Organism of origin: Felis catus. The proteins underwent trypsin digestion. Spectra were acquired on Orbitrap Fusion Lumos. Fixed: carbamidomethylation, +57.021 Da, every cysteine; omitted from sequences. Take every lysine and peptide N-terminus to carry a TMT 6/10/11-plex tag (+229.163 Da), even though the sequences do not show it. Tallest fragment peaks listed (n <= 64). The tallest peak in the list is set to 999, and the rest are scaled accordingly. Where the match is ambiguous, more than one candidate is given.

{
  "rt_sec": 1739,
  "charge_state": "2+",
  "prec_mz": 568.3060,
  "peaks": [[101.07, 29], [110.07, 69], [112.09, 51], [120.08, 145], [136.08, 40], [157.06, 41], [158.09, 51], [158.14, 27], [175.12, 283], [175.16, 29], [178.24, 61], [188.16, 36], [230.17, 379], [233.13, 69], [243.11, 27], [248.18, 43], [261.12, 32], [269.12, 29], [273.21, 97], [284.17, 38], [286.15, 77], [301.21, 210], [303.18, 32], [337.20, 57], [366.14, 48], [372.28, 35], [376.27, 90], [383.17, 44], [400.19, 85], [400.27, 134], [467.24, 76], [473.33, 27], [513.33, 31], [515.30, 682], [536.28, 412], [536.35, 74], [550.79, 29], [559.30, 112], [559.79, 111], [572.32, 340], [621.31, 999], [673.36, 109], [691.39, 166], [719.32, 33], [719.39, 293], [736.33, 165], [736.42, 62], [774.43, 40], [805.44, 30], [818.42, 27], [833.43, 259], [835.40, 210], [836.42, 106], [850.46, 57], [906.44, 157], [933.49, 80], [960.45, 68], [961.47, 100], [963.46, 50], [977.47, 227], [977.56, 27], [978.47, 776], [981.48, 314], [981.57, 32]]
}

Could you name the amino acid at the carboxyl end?
Arginine, written R.

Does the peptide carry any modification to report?
The answer is no.

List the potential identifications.
AVDGFNQR
Certainty: almost certain, 99%

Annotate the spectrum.
* 101.07 = Q immonium
* 112.09 = R-NH3 immonium
* 120.08 = F immonium
* 158.09 = y1-NH3
* 175.12 = y1
* 230.17 = whole tag
* 243.11 = internal NQ
* 273.21 = a1
* 286.15 = y2-NH3
* 301.21 = b1
* 303.18 = y2
* 372.28 = a2
* 400.19 = y3-NH3
* 400.27 = b2
* 515.30 = b3
* 559.30 = prec-H2O++
* 559.79 = prec-NH3++
* 572.32 = b4
* 621.31 = y5
* 691.39 = a5
* 719.39 = b5
* 736.33 = y6
* 805.44 = a6
* 833.43 = b6
* 835.40 = y7

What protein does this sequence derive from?
Cathelicidin antimicrobial peptide C-terminal domain-containing protein (CAMP, A0ABI8AQL2), residues 74 to 81.

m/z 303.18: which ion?
m/z 303.18 = y2; the last 2 residues (QR), charge 1+.

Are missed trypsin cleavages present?
No missed sites.